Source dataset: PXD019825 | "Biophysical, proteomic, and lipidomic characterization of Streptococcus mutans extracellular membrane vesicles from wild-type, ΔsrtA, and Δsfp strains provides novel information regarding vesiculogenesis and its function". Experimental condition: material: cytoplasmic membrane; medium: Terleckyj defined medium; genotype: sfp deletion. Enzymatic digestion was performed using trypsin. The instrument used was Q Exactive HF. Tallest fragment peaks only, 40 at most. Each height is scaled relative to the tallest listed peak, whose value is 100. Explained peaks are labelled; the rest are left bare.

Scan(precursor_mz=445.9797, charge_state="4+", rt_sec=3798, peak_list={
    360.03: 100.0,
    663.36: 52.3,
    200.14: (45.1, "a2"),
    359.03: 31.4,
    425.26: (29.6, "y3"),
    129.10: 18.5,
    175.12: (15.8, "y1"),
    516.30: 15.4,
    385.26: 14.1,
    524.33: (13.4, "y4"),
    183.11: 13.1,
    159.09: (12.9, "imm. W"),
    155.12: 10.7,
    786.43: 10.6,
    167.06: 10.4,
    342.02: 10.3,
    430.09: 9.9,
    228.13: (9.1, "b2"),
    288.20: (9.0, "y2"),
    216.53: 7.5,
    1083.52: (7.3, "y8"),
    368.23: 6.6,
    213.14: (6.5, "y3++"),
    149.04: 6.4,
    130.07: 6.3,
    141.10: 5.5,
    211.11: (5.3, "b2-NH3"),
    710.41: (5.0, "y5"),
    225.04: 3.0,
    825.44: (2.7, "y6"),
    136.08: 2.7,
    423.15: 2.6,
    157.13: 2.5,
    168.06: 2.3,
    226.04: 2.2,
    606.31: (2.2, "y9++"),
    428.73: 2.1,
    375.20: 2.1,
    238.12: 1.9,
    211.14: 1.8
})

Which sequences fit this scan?
NLNDLKEEDWVHIR
Confidence: 0.99
Alternatives: n/a
Looks chimeric with: NLFMPIR [z=2] - 375.20 = b3 | 385.26 = y3 | 516.30 = y4 | 663.36 = y5